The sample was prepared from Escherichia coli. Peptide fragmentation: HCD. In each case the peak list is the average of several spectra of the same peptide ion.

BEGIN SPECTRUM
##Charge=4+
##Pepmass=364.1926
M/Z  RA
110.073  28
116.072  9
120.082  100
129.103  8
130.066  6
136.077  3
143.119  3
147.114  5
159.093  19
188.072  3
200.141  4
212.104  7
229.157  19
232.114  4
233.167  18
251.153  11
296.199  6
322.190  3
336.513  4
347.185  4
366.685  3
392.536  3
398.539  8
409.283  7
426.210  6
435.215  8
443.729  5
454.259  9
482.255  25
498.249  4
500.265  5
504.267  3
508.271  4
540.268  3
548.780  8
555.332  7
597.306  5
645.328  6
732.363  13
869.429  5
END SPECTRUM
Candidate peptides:
- FLPNLHSHRFW (almost certain, 99%)
Molecular formula: C71H96N20O14 | Matched intensity: 63% | Cleavages seen: 6 of 10 | Protein: Large ribosomal subunit protein bL28 (rpmB, P0A7M2) | Residues: 29-39 | Residues whose order the peaks leave open: F1-L2, N4-L5, R9-W11
Fragment ions: {"H immonium": 110.073, "F immonium": 120.082, "W immonium": 159.093, "internal PN": 212.104, "a2": 233.167, "internal LH": 251.153, "y5^2": 366.685, "y9^3": 398.539, "y6-H2O^2": 426.210, "y6^2": 435.215, "y3": 508.271, "y8-NH3^2": 540.268, "y8^2": 548.780, "y9^2": 597.306, "y4": 645.328, "y5": 732.363, "y6": 869.429}